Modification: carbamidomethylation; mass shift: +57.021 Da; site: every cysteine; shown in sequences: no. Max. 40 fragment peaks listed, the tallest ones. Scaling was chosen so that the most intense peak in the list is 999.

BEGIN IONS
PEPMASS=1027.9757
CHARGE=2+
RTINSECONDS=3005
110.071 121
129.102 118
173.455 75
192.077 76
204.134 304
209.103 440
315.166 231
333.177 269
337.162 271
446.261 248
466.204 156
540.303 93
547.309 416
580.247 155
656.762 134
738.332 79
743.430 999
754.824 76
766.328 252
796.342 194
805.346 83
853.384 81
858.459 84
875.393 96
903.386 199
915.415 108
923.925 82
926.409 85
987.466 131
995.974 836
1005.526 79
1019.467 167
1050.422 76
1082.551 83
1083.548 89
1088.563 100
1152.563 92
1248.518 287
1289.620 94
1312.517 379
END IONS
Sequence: AHQENWHM[+15.9949]FDPVTLEGK, probability 99%
Mods: oxidation on M8 | Elemental formula: C91H131N25O28S | Mass error: +2.5 ppm | Cleavages seen: 13 of 16 | Protein: Formate dehydrogenase, catalytic subunit alpha FdhA (fdhA3, A0AA86AQU3) | Taxon: Sulfurospirillum multivorans | Order not shown by the fragments: A1-H2, P11-V12, G16-K17
Peak labels: [(743.430, "y7"), (995.974, "parent-CH4SO²⁺"), (209.103, "b2"), (547.309, "y5"), (1312.517, "b10"), (204.134, "y2"), (1248.518, "b10-CH4SO"), (337.162, "b3"), (333.177, "y3"), (766.328, "b6"), (446.261, "y4"), (315.166, "y3-H2O"), (903.386, "b7"), (796.342, "b13-H2O²⁺"), (1019.467, "parent-NH3²⁺"), (466.204, "b4"), (580.247, "b5"), (656.762, "b10²⁺"), (110.071, "immonium H"), (129.102, "y1-H2O"), (915.415, "y15-NH3²⁺"), (1088.563, "y10-CH4SO"), (875.393, "a7"), (1289.620, "y11"), (540.303, "int(PVTLE)"), (1152.563, "y10"), (926.409, "b15²⁺"), (858.459, "y8"), (805.346, "b13²⁺"), (923.925, "y15²⁺"), (1005.526, "y9"), (738.332, "a6"), (1050.422, "b8"), (754.824, "b12²⁺")]

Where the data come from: Species listed for the study: Sulfurospirillum multivorans and Sulfurospirillum cavolei NBRC 109482. Conditions of this sample: material: cells; extract: crude extract, short SDS gel cleanup. Protein digestion was performed with trypsin. Instrument: Orbitrap Fusion, HCD.